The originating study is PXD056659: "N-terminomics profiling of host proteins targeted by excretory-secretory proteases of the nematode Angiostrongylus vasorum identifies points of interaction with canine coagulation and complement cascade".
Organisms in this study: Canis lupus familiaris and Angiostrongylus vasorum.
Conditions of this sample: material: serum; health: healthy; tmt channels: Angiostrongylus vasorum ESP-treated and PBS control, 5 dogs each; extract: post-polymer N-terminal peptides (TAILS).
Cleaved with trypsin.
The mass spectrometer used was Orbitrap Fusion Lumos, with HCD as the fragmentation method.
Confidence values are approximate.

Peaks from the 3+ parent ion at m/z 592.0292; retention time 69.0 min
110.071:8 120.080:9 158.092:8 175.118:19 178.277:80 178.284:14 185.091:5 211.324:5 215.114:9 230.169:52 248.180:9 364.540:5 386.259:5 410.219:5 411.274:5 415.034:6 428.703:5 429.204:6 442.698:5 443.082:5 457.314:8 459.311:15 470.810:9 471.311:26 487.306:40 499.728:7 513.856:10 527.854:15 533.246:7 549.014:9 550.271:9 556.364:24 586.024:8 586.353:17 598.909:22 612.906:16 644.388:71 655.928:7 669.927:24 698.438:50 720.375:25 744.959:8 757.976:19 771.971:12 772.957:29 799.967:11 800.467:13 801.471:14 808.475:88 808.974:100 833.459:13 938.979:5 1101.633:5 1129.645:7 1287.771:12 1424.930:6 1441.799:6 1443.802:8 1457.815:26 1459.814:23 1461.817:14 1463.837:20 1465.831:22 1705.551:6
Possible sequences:
1. [+42.0106]-SK[+229.1629]PK[+229.1629]IGINGFGR - 99%
Molecular formula: C75[13C]8H138N20[15N]2O20 | Precursor mass error: -0.5 ppm | Backbone bonds with an ion: 10 of 11 | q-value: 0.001
Peak identities: 120.080 [immonium F]; 158.092 [y1-NH3]; 175.118 [y1]; 215.114 [y2-NH3]; 230.169 [cleaved tag]; 459.311 [a2]; 471.311 [b4++]; 487.306 [b2]; 527.854 [b5++]; 533.246 [y5-NH3]; 549.014 [y11+++]; 550.271 [y5]; 556.364 [b6++]; 586.024 [prec-H2O+++]; 586.353 [prec-NH3+++]; 612.906 [b7++]; 644.388 [y10++]; 669.927 [b8++]; 698.438 [b9++]; 720.375 [y7]; 771.971 [b10++]; 833.459 [y8]; 1287.771 [y10]